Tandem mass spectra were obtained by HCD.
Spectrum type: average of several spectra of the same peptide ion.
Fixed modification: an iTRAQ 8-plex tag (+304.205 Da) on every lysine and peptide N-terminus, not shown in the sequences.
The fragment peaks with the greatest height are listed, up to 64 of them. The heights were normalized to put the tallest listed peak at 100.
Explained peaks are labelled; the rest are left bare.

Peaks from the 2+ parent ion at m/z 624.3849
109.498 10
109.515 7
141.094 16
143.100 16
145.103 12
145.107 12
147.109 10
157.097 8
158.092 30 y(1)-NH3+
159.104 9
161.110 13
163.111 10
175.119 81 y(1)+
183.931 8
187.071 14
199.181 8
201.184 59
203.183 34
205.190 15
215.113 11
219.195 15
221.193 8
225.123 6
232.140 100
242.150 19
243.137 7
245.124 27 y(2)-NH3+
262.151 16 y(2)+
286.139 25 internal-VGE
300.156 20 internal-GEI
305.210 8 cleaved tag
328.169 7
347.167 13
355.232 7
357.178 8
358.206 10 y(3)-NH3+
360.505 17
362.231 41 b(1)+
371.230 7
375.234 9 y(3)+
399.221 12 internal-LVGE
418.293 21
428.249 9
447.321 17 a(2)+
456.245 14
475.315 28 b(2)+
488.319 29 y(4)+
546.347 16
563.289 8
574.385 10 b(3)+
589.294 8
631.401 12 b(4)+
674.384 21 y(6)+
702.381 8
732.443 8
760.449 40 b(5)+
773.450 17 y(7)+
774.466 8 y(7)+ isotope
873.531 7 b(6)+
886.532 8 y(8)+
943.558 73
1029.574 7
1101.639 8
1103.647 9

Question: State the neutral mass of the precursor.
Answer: First m/z − 1.00728, then × 2: 1246.755 Da.

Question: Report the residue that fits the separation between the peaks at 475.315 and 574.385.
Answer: The residue matching the gap of 99.070 is valine (V), residue mass 99.068.

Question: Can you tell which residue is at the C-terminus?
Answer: R = arginine.

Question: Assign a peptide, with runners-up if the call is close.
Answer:
#1 GLVGEIISR - secure, 99%

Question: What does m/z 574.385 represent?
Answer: Peak m/z 574.385 -> b(3)+: the first 3 residues (GLV), charge 1+.

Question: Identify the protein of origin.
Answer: Nucleoside diphosphate kinase II, chloroplastic (NDPK2, O64903), residues 98 to 106.